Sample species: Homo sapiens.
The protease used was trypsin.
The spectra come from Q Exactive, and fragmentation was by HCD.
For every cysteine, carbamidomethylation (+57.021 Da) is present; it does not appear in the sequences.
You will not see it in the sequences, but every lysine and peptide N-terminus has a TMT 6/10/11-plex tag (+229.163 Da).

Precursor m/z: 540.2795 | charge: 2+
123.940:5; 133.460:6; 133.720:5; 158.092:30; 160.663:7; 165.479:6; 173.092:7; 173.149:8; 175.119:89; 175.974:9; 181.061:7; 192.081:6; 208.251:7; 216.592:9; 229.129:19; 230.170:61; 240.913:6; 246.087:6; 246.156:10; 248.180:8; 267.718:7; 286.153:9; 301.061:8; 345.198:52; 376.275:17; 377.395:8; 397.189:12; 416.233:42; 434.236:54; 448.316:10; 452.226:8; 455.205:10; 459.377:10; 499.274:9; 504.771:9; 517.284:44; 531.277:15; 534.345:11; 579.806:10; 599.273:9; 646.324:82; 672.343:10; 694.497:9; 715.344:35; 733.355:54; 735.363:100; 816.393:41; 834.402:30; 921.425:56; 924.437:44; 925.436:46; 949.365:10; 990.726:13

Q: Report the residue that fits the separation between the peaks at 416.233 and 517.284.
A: Difference 101.051, in line with threonine (T) (residue mass 101.048).

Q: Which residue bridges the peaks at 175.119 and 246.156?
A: The match is alanine (A): gap 71.037, residue mass 71.037.

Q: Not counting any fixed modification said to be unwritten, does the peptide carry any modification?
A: No, none.

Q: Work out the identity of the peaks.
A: y1+ at 175.119; y2+ at 246.156; y4+ at 434.236; y7+ at 735.363; b1+ at 345.198; b2+ at 416.233; b3+ at 517.284; b4+ at 646.324; b5+ at 733.355; b6+ at 834.402; y1-NH3+ at 158.092; y2-NH3+ at 229.129; b3-H2O+ at 499.274; b5-H2O+ at 715.344; b6-H2O+ at 816.393; prec-H2O++ at 531.277; int AT at 173.092; tag ion at 230.170

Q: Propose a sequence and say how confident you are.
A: DATESTAR (0.99)